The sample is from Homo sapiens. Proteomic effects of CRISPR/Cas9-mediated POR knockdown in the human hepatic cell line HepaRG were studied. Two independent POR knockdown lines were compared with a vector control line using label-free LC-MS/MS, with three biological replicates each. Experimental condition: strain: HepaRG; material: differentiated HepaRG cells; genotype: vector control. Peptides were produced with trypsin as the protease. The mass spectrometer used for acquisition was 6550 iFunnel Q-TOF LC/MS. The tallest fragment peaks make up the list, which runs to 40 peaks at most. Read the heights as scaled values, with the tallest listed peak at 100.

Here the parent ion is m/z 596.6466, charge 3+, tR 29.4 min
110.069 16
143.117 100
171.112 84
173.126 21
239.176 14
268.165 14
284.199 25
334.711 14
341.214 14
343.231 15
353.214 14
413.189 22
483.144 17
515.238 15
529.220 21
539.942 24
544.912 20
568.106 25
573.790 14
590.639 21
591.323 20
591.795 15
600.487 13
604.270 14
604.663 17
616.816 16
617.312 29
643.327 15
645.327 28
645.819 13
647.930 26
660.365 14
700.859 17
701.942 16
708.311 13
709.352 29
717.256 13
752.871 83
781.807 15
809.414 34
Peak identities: a(2) = 143.117; b(2) = 171.112; y(13)^2 = 752.871; y(14)^2 = 809.414; y(12)^2 = 709.352; y(11)^2 = 645.327; b(3) = 284.199; y(14)^3 = 539.942; p-18^3 = 590.639; y(10)^2 = 616.816; b(4)-18 = 353.214
ID: GLLSQGSPLSWEETKR
Assignment confidence: fairly confident
Calculated monoisotopic mass: 1786.9214 Da
Matched intensity: 48%
Cleavages seen: 5 of 15
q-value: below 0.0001
Source protein: Glutamate--cysteine ligase catalytic subunit (GCLC, P48506)
Position in protein: 2-17
Organism: Homo sapiens
Precursor neutral mass: 1786.918 Da
Residues the ladder does not order: G1-L2, S7-R16